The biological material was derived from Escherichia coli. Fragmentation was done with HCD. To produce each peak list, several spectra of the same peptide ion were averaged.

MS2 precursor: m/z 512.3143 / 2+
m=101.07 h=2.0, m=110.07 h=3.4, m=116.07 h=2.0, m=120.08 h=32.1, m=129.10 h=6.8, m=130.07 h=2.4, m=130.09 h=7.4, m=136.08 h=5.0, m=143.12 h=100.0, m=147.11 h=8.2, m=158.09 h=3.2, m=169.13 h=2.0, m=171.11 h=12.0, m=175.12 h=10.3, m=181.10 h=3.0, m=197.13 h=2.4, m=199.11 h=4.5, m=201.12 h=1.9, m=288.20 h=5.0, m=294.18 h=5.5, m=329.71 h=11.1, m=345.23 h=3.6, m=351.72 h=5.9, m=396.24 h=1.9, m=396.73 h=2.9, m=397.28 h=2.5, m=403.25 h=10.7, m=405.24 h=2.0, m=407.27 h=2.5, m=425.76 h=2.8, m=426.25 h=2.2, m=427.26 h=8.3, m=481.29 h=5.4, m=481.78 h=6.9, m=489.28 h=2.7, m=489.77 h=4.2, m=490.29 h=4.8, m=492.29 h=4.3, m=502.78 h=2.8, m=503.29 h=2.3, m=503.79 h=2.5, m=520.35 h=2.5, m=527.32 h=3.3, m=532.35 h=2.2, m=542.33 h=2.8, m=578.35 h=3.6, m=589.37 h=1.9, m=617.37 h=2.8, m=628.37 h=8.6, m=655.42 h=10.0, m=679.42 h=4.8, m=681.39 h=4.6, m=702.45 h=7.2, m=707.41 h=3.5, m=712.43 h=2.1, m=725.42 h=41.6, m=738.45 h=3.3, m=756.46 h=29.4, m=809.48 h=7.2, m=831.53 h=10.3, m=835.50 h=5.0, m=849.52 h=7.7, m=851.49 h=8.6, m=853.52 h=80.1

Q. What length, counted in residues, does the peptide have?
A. It has 9 residues.

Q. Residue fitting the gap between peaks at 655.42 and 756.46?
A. The peaks are 101.04 apart, matching threonine (T) with residue mass 101.05.

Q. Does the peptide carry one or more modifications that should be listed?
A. Yes, it is modified: a sodium ion in place of a proton on the C-terminus.

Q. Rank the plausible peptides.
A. {"GIPTLLLFK with a sodium ion in place of a proton (+21.982 Da); the site is not settled": 0.99}

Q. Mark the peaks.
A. immonium F 120.08, a2 143.12, b2 171.11, internal-PT-H2O 181.10, internal-PT 199.11, y7++ 427.26, y4 542.33, y5 655.42, y6-H2O 738.45, y6 756.46, y7-H2O 835.50, y7 853.52

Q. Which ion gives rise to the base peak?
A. The m/z 143.12 peak is a2, meaning the first 2 residues (GI), charge 1+, minus CO.

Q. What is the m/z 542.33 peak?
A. The peak at m/z 542.33 belongs to y4, i.e. the last 4 residues (LLFK), charge 1+.

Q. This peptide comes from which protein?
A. Thioredoxin 1 (trxA, P0AA25), residues 75 to 83.